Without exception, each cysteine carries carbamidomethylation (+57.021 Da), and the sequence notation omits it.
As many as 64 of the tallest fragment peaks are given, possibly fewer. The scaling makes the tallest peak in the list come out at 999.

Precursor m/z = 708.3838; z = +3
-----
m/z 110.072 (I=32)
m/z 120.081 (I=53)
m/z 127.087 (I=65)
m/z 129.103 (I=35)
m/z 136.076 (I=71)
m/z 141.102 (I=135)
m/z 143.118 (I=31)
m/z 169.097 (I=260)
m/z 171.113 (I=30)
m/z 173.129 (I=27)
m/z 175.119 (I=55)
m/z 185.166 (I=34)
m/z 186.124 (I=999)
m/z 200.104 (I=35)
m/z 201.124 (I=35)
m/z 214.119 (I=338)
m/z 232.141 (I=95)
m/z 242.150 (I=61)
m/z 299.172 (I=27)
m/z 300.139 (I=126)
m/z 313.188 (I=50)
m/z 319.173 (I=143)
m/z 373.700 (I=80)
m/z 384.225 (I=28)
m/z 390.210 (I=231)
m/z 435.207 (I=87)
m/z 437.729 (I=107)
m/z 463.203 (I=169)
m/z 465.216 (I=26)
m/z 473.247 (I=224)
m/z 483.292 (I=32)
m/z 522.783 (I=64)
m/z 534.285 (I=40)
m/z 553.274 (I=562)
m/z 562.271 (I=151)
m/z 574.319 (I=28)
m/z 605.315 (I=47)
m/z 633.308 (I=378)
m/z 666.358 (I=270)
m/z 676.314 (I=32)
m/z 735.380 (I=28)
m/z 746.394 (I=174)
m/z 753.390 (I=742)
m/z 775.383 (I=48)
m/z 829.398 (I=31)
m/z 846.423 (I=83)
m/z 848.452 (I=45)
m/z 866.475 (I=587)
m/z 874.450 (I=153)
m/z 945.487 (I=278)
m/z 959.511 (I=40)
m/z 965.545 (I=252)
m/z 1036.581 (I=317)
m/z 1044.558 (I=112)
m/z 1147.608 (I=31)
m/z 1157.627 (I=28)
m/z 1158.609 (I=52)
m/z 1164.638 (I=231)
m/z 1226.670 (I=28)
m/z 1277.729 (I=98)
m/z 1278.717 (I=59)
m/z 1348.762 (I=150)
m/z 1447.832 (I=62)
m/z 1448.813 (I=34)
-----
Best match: NVPAMYVAIQAVLSLYASGR [99%]
Modified residues: none; Theoretical neutral mass: 2122.1245 Da; Precursor error: +2.4 ppm; Share of listed intensity explained: 79%; Neutral mass: 2122.130 Da; Termini: one end was not made by the enzyme; Order not fixed by the main ion series: N1-V2, P3-Y6
Fragment matches: 136.076 is immonium Y | 141.102 is internal PA-CO | 143.118 is internal VA-CO | 169.097 is internal PA | 171.113 is internal VA | 173.129 is internal LS-CO | 175.119 is y1 | 186.124 is a2 | 200.104 is internal QA | 201.124 is internal LS | 214.119 is b2 | 232.141 is y2 | 242.150 is internal IQ | 299.172 is internal QAV | 300.139 is internal PAM | 313.188 is internal AIQ | 319.173 is y3 | 384.225 is internal AIQA | 390.210 is y4 | 463.203 is internal PAMY | 465.216 is internal AMYV | 553.274 is y5 | 562.271 is internal PAMYV | 633.308 is internal PAMYVA | 666.358 is y6 | 676.314 is b6 | 735.380 is y7-H2O | 753.390 is y7 | 775.383 is b7 | 829.398 is b8-NH3 | 846.423 is b8 | 866.475 is y8 | 959.511 is b9 | 965.545 is y9 | 1036.581 is y10 | 1147.608 is y11-NH3 | 1158.609 is b11 | 1164.638 is y11 | 1277.729 is y12 | 1348.762 is y13 | 1447.832 is y14

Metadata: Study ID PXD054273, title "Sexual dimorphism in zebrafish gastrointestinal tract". Sample: Danio rerio. Conditions of this sample: material: gastrointestinal tract. Proteolysis was carried out with trypsin. The instrument in this experiment was Q Exactive HF; ions were fragmented by HCD.